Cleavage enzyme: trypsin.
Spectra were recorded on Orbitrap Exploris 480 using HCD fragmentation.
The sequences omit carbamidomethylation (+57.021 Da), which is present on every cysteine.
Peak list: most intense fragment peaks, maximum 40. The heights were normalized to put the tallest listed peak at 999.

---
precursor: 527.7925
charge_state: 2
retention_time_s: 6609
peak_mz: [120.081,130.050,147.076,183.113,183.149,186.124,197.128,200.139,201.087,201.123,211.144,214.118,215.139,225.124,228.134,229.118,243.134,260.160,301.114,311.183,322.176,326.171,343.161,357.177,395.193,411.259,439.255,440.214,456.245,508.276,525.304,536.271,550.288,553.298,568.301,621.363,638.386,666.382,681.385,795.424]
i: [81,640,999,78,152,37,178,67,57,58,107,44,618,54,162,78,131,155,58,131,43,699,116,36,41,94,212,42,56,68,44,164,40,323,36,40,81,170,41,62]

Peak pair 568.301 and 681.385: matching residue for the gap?
The gap equals 113.084 and corresponds to leucine or isoleucine (L/I), which has a residue mass of 113.084.

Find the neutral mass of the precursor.
Evaluating 2 × (m/z − 1.00728) gives 1053.570 Da.

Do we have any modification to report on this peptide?
No reportable modification.

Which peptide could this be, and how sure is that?
ELPLDLNLQ (prob. 85%) or ELPLDINIQ (prob. 10%)

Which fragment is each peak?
{"y1-NH3": 130.05, "y1": 147.08, "int LP-CO": 183.15, "int LN-CO": 200.14, "int LD-CO": 201.12, "int LP": 211.14, "a2": 215.14, "b2-H2O": 225.12, "int LN": 228.13, "int LD": 229.12, "b2": 243.13, "y2": 260.16, "b3-H2O": 322.18, "int PLD": 326.17, "int DLN": 343.16, "y3-NH3": 357.18, "int LPLD": 439.26, "int LDLN": 456.25, "b5-H2O": 550.29, "int PLDLN": 553.30, "b5": 568.30, "int PLDLNL": 666.38, "b6": 681.39, "b7": 795.42}

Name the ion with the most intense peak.
The identity of the m/z 147.076 peak is y1: the last residue (Q), charge 1+.

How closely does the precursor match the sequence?
The calculated m/z equals 527.7926; accordingly, the error equals -0.2 ppm.

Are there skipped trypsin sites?
None.

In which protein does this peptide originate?
Retinal guanylyl cyclase 1 (GUCY2D, P55203), residues 338 to 346 (other genes whose proteins hold it: 1).